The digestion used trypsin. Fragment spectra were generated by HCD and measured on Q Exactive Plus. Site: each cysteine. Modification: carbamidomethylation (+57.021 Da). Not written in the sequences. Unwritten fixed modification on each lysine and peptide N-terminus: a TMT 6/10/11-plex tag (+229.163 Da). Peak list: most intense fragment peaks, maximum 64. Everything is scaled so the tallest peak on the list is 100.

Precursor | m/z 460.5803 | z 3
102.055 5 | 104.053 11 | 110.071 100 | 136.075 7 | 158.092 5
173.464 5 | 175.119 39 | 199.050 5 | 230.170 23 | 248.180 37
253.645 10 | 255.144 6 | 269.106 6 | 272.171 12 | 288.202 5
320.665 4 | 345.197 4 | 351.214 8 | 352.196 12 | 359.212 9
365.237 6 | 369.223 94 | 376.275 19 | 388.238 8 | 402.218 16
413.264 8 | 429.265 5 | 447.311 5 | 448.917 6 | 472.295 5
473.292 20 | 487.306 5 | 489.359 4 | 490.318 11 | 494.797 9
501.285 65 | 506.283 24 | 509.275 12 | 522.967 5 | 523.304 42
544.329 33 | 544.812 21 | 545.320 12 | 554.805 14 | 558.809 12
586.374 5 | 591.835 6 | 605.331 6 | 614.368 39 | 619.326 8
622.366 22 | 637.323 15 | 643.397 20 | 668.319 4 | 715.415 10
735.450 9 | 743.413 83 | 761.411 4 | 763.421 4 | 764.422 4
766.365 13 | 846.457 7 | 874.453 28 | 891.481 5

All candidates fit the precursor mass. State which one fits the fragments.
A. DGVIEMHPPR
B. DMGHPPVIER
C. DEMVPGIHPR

Candidate A. Totals of matched b and y ions: 13 for A, 2 for B and 4 for C.

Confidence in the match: secure
Fragment ions: imm E (102.055) | imm M (104.053) | imm H (110.071) | y1-NH3 (158.092) | y1 (175.119) | whole tag (230.170) | y4²⁺ (253.645) | y2-NH3 (255.144) | internal-MH (269.106) | y2 (272.171) | b1 (345.197) | y3-H2O (351.214) | y3-NH3 (352.196) | y3 (369.223) | b2 (402.218) | a3 (473.292) | b3 (501.285) | y4 (506.283) | a4 (586.374) | b4 (614.368) | y5 (637.323) | a5 (715.415) | b5 (743.413) | y6 (766.365) | a6 (846.457) | b6 (874.453)